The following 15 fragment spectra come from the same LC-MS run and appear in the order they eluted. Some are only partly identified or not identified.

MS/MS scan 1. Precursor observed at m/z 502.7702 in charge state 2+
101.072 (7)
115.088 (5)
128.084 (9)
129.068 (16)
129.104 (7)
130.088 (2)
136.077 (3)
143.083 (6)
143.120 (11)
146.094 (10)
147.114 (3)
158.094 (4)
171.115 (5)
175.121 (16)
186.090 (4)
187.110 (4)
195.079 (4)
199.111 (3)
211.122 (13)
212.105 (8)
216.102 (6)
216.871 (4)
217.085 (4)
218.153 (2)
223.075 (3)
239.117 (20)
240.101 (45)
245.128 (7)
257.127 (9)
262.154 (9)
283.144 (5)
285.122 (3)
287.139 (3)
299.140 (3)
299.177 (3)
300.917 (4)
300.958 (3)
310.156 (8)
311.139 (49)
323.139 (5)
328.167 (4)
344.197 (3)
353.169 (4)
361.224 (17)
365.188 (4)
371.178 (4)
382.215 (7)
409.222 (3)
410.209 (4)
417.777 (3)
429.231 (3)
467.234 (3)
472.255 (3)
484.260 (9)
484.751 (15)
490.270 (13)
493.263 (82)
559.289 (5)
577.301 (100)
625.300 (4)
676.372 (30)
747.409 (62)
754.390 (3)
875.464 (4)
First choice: QQAVSEVSR picked at isotope +1
Chance of being right: 99%
Peak assignments: y1 = 175.121; y2 = 262.154; y3 = 361.224; y4 = 490.270; y5 = 577.301; y6 = 676.372; y7 = 747.409; y8 = 875.464; b2 = 257.127; b3 = 328.167; y1-17 = 158.094; y2-17 = 245.128; y3-17 = 344.197; y4-18 = 472.255; y5-18 = 559.289; y8-18^2 = 429.231; b2-18 = 239.117; b2-17 = 240.101; b3-18 = 310.156; b3-17 = 311.139; b4-18 = 409.222; b4-17 = 410.209; b6-18 = 625.300; a1 = 101.072; prec-18^2 = 493.263; AV-28 internal = 143.120; AV internal = 171.115; VS internal = 187.110; SE internal = 217.085; QAV internal = 299.177

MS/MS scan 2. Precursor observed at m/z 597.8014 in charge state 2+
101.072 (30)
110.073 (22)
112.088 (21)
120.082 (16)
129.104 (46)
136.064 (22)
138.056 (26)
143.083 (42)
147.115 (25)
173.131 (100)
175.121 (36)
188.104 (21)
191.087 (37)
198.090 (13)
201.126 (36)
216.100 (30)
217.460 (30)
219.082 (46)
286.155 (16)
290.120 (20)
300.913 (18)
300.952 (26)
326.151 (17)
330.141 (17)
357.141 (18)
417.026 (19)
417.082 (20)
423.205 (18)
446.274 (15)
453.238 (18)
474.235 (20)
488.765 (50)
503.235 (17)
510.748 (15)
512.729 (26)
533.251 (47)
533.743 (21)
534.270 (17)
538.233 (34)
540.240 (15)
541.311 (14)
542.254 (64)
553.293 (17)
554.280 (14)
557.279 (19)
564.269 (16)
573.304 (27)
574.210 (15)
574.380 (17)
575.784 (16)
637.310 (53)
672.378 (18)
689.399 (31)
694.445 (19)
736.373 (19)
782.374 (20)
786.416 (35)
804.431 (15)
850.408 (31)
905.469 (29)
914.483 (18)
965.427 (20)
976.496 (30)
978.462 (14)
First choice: SMATDN(+0.98)KTLGR
Chance of being right: 99%
Peak assignments: y1 = 175.121; y4 = 446.274; y5 = 574.380; y6 = 689.399; y7 = 804.431; y8 = 905.469; y8^2 = 453.238; y9 = 976.496; y9^2 = 488.765; y10^2 = 554.280; b2 = 219.082; b3 = 290.120; b10^2 = 510.748; y6-17 = 672.378; y7-18 = 786.416; a2 = 191.087; immonium R-17 = 112.088

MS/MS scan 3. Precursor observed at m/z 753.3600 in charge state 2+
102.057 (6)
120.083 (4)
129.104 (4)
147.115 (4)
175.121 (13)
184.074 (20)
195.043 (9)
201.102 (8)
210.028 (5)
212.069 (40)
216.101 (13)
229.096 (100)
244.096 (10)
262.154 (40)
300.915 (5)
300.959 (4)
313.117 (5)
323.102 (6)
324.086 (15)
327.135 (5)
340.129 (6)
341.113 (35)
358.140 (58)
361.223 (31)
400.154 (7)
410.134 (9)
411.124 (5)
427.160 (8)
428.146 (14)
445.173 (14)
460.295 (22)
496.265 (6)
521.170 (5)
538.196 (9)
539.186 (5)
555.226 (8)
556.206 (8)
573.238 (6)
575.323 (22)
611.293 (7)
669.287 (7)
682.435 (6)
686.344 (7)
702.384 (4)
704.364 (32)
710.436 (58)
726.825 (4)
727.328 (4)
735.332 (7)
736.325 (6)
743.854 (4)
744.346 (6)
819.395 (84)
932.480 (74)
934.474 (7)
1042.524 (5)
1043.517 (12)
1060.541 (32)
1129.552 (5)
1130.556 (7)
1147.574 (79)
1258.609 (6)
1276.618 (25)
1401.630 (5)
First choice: NNESQLDEDVVSR picked at isotope +1
Chance of being right: 99%
Peak assignments: y1 = 175.121; y2 = 262.154; y3 = 361.223; y4 = 460.295; y5 = 575.323; y6 = 704.364; y7 = 819.395; y8 = 932.480; y9 = 1060.541; y10 = 1147.574; y11 = 1276.618; b2 = 229.096; b3 = 358.140; b4 = 445.173; b5 = 573.238; y9-18 = 1042.524; y9-17 = 1043.517; y10-17 = 1130.556; y11-18 = 1258.609; b2-17 = 212.069; b3-18 = 340.129; b3-17 = 341.113; b4-18 = 427.160; b4-17 = 428.146; b5-18 = 555.226; b5-17 = 556.206; b6-17 = 669.287; a2 = 201.102; prec-18^2 = 743.854; prec-17^2 = 744.346; SQ internal = 216.101; NE internal = 244.096; immonium E = 102.057

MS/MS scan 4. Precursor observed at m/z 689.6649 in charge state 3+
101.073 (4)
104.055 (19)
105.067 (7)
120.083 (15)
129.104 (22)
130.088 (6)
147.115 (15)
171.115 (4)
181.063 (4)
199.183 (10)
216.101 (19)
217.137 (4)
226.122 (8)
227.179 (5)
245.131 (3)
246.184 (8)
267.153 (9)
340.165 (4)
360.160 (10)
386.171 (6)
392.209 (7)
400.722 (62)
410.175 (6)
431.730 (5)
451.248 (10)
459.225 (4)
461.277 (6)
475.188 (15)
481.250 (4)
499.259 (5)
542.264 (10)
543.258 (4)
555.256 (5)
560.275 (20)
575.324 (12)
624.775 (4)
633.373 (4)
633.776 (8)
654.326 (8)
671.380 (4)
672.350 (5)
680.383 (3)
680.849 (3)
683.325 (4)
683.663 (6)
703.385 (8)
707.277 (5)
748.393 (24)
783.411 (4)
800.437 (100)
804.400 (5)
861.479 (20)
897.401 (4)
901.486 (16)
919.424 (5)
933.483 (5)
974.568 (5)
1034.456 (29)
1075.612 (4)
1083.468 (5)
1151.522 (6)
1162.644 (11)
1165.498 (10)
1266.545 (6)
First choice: KNSETPFDDMTPQNSQVK picked at isotope +1
Chance of being right: 99%
Peak assignments: y1 = 147.115; y2 = 246.184; y4 = 461.277; y5 = 575.324; y6 = 703.385; y7 = 800.437; y7^2 = 400.722; y8 = 901.486; y8^2 = 451.248; b4 = 459.225; b5 = 560.275; b7 = 804.400; b8 = 919.424; b9 = 1034.456; b10 = 1165.498; b11 = 1266.545; b11^2 = 633.776; y1-18 = 129.104; y1-17 = 130.088; y7-17 = 783.411; y7-17^2 = 392.209; b2-17 = 226.122; b5-18 = 542.264; b11-18^2 = 624.775; prec-18^3 = 683.325; SQ internal = 216.101; PF-28 internal = 217.137; PF internal = 245.131; PQN internal = 340.165; PFD internal = 360.160; PFDD internal = 475.188; PQNSQ internal = 555.256; PQNSQV internal = 654.326; PFDDMT internal = 707.277; immonium Q = 101.073; immonium M = 104.055; immonium F = 120.083; prec-18^3 M+1 = 683.663

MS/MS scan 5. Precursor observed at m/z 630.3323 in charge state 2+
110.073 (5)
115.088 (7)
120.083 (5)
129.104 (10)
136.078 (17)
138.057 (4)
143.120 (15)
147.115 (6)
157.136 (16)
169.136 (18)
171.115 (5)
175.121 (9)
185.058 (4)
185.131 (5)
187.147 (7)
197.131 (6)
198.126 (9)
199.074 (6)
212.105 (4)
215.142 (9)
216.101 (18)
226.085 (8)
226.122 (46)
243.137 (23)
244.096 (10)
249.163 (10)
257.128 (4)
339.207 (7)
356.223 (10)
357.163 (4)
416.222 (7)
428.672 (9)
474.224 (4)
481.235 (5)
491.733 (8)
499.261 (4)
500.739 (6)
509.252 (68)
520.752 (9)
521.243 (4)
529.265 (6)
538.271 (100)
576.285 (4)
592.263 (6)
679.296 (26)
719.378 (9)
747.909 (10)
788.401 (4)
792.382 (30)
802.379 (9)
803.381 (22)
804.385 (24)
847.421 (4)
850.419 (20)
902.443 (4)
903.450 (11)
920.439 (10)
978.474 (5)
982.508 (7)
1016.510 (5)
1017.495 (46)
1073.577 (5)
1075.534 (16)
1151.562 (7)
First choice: AIPQMTEEGRK
Chance of being right: 99%
Peak assignments: y1 = 147.115; y6 = 719.378; y7 = 850.419; y8 = 978.474; y9 = 1075.534; y9^2 = 538.271; b2 = 185.131; y1-18 = 129.104; y8-17^2 = 481.235; y9-18^2 = 529.265; a2 = 157.136; IPQ internal = 339.207; PQM internal = 357.163

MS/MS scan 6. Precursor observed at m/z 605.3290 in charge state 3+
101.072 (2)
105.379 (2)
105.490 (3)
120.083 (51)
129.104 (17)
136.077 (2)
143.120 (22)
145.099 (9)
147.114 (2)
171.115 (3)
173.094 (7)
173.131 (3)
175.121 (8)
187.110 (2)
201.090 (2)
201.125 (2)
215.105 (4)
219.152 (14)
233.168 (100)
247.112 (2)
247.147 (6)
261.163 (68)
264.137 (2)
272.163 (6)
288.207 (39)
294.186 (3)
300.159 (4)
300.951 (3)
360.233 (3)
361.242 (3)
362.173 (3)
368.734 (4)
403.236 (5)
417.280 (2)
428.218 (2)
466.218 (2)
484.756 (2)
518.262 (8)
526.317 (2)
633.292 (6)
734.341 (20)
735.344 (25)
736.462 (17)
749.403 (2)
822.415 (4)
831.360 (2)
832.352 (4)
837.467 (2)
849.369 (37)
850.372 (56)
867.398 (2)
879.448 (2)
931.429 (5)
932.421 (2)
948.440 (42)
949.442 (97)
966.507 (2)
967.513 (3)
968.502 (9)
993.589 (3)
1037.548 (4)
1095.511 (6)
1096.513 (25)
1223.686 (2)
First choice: (+57.02)-IEQYTEGTVPLHTLR
Chance of being right: 40%
Peak assignments: y1 = 175.121; y2 = 288.207; y4 = 526.317; y6 = 736.462; y6^2 = 368.734; y9 = 993.589; y11 = 1223.686; b1 = 171.115; b2 = 300.159; b3 = 428.218; y13-17^2 = 749.403; a1 = 143.120; a2 = 272.163; immonium Q = 101.072; immonium Y = 136.077

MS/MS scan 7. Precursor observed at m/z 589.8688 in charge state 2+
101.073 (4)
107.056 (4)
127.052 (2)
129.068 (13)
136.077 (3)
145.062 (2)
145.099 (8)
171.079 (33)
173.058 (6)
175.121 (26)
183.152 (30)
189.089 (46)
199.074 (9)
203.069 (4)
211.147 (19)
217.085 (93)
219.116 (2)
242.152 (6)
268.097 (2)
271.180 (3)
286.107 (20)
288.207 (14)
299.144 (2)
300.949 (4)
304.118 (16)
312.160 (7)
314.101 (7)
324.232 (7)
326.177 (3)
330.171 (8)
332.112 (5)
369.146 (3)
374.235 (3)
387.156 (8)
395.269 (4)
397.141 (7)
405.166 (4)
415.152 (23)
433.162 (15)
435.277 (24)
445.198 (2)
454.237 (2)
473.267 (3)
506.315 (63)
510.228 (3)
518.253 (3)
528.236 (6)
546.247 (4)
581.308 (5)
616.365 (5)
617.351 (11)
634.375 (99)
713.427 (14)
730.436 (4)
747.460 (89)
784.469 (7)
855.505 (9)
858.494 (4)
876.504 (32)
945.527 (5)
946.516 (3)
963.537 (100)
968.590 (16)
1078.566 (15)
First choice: PILAAPVEQLK
Chance of being right: 70%
Peak assignments: y6 = 713.427; y7 = 784.469; y8 = 855.505; y9 = 968.590; b2 = 211.147; b3 = 324.232; b4 = 395.269; a2 = 183.152; immonium Q = 101.073

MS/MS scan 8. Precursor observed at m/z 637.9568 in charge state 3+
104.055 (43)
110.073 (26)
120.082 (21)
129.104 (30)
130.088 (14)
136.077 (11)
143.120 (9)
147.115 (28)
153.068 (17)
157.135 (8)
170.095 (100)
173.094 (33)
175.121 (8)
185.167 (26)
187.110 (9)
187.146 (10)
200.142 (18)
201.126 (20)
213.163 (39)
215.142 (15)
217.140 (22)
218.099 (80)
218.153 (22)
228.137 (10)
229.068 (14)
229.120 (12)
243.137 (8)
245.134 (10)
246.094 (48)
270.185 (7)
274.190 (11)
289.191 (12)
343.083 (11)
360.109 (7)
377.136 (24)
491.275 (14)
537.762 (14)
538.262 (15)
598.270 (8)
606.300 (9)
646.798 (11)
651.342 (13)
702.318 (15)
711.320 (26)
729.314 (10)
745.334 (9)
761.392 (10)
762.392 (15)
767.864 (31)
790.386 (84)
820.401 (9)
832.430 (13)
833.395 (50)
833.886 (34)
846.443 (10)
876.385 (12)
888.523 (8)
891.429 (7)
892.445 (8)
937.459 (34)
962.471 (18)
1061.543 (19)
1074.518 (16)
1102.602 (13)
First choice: NMMIESMHFPSDMAAAK picked at isotope +1
Chance of being right: 99%
Peak assignments: y1 = 147.115; y2 = 218.153; y3 = 289.191; y5 = 491.275; y6 = 606.300; y8 = 790.386; y9 = 937.459; y10 = 1074.518; y10^2 = 537.762; y12^2 = 646.798; y13^2 = 711.320; y14^2 = 767.864; b2 = 246.094; b3 = 377.136; y1-18 = 129.104; y1-17 = 130.088; y2-18 = 200.142; y2-17 = 201.126; y13-18^2 = 702.318; b2-17 = 229.068; b3-17 = 360.109; a2 = 218.099; IE-28 internal = 215.142; MI-28 internal = 217.140; IE internal = 243.137; MI internal = 245.134; immonium M = 104.055; immonium H = 110.073; immonium F = 120.082; y10^2 M+1 = 538.262

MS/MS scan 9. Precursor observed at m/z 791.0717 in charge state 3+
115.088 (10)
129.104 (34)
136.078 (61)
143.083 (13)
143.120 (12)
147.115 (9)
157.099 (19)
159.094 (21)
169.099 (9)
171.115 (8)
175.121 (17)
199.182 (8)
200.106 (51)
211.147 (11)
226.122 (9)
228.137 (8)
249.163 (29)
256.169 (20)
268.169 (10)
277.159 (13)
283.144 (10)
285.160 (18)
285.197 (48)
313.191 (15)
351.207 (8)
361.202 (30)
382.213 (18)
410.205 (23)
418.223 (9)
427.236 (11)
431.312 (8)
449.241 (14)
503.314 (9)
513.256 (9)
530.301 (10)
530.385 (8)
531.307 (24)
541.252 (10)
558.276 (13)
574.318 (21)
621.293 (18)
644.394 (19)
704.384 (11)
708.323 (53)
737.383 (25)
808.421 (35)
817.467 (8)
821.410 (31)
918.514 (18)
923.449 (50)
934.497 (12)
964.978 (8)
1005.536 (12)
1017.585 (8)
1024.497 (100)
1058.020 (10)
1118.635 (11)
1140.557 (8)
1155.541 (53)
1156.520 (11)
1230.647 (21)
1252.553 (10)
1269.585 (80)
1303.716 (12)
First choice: GVVWDYEKYPQALISGDTGSGK picked at isotope +1
Chance of being right: 99%
Peak assignments: y1 = 147.115; y5 = 449.241; y7 = 621.293; y8 = 708.323; y9 = 821.410; y10 = 934.497; y11 = 1005.536; y13 = 1230.647; y18^2 = 964.978; y19^2 = 1058.020; b2 = 157.099; b3 = 256.169; b9 = 1140.557; a2 = 129.104; QAL internal = 313.191; immonium Y = 136.078; immonium W = 159.094

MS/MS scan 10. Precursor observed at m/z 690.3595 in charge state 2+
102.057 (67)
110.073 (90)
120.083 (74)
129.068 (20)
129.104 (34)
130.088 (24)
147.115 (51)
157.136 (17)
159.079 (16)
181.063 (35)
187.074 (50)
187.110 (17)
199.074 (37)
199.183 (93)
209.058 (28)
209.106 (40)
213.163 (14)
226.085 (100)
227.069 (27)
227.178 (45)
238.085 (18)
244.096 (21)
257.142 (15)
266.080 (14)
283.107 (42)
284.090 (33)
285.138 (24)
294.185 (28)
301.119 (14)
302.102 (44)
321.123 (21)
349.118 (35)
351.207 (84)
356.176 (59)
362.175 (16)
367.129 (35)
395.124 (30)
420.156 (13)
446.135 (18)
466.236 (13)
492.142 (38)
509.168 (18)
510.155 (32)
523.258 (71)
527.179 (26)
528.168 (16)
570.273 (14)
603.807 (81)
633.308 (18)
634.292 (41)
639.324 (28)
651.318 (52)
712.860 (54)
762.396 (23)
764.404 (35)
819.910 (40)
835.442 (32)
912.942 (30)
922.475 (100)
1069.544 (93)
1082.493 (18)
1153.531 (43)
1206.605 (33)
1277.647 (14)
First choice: LLADN(+0.98)GDTWVFK
Chance of being right: 55%
Peak assignments: y1 = 147.115; y2 = 294.185; y9 = 1082.493; y10 = 1153.531; b2 = 227.178; y1-18 = 129.104; y1-17 = 130.088; a2 = 199.183; immonium F = 120.083

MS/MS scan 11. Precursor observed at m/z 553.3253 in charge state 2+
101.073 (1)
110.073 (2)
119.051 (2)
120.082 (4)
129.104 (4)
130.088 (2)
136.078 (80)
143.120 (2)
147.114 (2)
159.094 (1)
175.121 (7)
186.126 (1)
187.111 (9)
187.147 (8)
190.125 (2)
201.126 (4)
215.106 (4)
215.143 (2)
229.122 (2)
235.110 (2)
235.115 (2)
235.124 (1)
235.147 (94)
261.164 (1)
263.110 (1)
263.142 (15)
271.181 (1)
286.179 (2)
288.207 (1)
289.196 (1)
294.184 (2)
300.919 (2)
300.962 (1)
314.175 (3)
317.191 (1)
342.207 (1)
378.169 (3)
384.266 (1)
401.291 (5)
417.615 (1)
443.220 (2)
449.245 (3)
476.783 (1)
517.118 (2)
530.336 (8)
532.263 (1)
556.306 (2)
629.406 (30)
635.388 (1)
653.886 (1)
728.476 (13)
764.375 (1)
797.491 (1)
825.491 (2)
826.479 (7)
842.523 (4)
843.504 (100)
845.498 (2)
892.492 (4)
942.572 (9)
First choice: YVN(+0.98)VVELLR
Chance of being right: 99%
Peak assignments: y1 = 175.121; y2 = 288.207; y3 = 401.291; y4 = 530.336; y5 = 629.406; y6 = 728.476; y7 = 843.504; y8 = 942.572; b2 = 263.142; b3 = 378.169; y2-17 = 271.181; y3-17 = 384.266; y7-18 = 825.491; y7-17 = 826.479; a2 = 235.147; VN(+0.98)-28 internal = 187.111; VE-28 internal = 201.126; VN(+0.98) internal = 215.106; VE internal = 229.122; VN(+0.98)V internal = 314.175; VEL internal = 342.207; N(+0.98)VVE internal = 443.220; immonium Y = 136.078

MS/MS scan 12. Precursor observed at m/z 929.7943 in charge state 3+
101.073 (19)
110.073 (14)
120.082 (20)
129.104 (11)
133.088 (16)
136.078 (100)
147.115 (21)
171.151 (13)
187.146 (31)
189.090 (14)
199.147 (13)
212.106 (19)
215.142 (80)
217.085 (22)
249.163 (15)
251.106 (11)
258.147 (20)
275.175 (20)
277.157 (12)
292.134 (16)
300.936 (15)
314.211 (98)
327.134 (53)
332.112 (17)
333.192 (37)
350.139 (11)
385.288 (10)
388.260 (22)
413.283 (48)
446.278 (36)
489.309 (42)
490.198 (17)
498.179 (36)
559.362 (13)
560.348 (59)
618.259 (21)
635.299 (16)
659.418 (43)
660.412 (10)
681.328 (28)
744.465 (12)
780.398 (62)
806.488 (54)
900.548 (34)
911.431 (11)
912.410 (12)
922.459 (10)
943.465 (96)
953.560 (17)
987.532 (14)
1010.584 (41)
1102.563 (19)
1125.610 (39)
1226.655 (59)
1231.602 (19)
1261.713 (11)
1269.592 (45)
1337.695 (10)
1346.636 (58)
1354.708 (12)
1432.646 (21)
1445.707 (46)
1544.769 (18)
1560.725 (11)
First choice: SEDVLHVYPNDYQTDGFFVATLQK picked at isotope +1
Chance of being right: 99%
Peak assignments: y1 = 147.115; y2 = 275.175; y3 = 388.260; y4 = 489.309; y5 = 560.348; y6 = 659.418; y7 = 806.488; y8 = 953.560; y9 = 1010.584; y10 = 1125.610; y11 = 1226.655; y12 = 1354.708; y16^2 = 922.459; b2 = 217.085; b3 = 332.112; b6 = 681.328; b7 = 780.398; b8 = 943.465; b11 = 1269.592; b11^2 = 635.299; b12 = 1432.646; b13 = 1560.725; y1-18 = 129.104; y2-17 = 258.147; y12-17 = 1337.695; a2 = 189.090; TL-28 internal = 187.146; PN internal = 212.106; TL internal = 215.142; YQ internal = 292.134; PND internal = 327.134; YPND internal = 490.198; PNDYQ internal = 618.259; immonium Q = 101.073; immonium H = 110.073; immonium F = 120.082; immonium Y = 136.078

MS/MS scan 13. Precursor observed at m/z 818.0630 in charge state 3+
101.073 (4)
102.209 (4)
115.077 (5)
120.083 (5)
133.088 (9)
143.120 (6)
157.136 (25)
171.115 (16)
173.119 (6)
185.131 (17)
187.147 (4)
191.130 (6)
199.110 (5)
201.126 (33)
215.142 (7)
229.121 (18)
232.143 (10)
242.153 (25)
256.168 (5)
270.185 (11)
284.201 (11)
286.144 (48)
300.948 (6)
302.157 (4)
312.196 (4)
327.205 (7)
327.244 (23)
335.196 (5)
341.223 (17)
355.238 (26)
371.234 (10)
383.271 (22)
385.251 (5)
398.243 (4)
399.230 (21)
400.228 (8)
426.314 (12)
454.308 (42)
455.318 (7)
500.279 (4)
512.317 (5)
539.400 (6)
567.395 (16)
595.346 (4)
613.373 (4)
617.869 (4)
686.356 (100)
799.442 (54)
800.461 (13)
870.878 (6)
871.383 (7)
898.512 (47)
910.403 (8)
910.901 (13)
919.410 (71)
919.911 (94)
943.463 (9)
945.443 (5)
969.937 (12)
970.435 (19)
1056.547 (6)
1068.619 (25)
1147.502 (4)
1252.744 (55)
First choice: DIGLLTPPDFSFSDTEENHSTK picked at isotope +2
Chance of being right: 90%
Peak assignments: y3 = 335.196; y8 = 945.443; y10 = 1147.502; y15^2 = 870.878; y16^2 = 919.410; y17^2 = 969.937; b2 = 229.121; b3 = 286.144; b4 = 399.230; b5 = 512.317; y16-18^2 = 910.403; y16-17^2 = 910.901; b6-18 = 595.346; a2 = 201.126; a4 = 371.234; IGL internal = 284.201; LTP internal = 312.196; GLLT internal = 385.251; immonium F = 120.083; y15^2 M+1 = 871.383; y16^2 M+1 = 919.911; y17^2 M+1 = 970.435

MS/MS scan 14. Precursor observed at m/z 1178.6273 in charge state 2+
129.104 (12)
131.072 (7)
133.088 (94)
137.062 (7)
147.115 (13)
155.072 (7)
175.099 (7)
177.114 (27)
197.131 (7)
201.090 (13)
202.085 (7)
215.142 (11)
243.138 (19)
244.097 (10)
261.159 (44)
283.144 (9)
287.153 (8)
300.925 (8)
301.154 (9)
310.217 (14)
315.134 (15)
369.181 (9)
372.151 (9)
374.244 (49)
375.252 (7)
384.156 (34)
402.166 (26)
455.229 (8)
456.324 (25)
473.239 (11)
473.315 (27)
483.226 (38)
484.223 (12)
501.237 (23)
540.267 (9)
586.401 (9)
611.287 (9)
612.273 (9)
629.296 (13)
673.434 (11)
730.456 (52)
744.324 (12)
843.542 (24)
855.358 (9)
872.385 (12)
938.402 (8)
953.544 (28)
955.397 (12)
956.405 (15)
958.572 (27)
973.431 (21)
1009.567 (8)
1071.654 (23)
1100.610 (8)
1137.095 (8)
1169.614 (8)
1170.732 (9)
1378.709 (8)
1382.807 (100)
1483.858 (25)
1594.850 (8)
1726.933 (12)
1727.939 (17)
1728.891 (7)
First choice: AENSVQDQTPDVLDIGSLVINK picked at isotope +1
Chance of being right: 99%
Peak assignments: y1 = 147.115; y2 = 261.159; y3 = 374.244; y4 = 473.315; y5 = 586.401; y6 = 673.434; y7 = 730.456; y8 = 843.542; y9 = 958.572; y10 = 1071.654; y11 = 1170.732; y13 = 1382.807; y14 = 1483.858; y16 = 1726.933; b2 = 201.090; b3 = 315.134; b4 = 402.166; b5 = 501.237; b6 = 629.296; b7 = 744.324; b8 = 872.385; b9 = 973.431; y1-18 = 129.104; b4-18 = 384.156; b5-18 = 483.226; b6-18 = 611.287; b6-17 = 612.273; b8-17 = 855.358; b9-17 = 956.405; a5 = 473.239; prec-17^2 = 1169.614; NS internal = 202.085; EN internal = 244.097; NSV-18 internal = 283.144; NSV internal = 301.154; y16 M+1 = 1727.939

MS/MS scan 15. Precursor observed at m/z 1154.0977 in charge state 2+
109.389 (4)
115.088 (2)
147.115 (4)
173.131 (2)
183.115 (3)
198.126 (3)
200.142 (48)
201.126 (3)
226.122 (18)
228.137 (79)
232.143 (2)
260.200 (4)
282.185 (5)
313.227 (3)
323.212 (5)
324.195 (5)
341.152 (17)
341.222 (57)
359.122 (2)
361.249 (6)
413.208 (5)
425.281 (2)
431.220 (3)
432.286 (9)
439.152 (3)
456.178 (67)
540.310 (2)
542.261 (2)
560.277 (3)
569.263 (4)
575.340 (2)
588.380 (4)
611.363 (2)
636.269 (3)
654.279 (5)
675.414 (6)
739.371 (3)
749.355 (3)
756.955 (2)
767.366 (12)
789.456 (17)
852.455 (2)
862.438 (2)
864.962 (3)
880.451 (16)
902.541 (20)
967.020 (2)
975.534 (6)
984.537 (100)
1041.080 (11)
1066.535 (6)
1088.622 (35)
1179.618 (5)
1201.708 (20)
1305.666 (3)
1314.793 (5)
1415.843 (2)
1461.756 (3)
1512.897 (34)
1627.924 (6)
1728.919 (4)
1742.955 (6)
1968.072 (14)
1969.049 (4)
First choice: SIETFPVAGVSSQELADLMVGR picked at isotope +1
Chance of being right: 50%
Peak assignments: y2 = 232.143; y5 = 575.340; y12 = 1305.666; y14 = 1461.756; y17 = 1728.919; y17^2 = 864.962; b2 = 201.126; b4 = 431.220; b2-18 = 183.115; b4-18 = 413.208; b5-18 = 560.277; a2 = 173.131

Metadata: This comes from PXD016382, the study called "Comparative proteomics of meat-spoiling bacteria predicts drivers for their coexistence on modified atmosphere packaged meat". Experimental condition: material: bacterial cells; medium: meat simulation medium; time: exponential growth phase. Protein digestion was performed with trypsin. Measured on Q Exactive HF-X (HCD).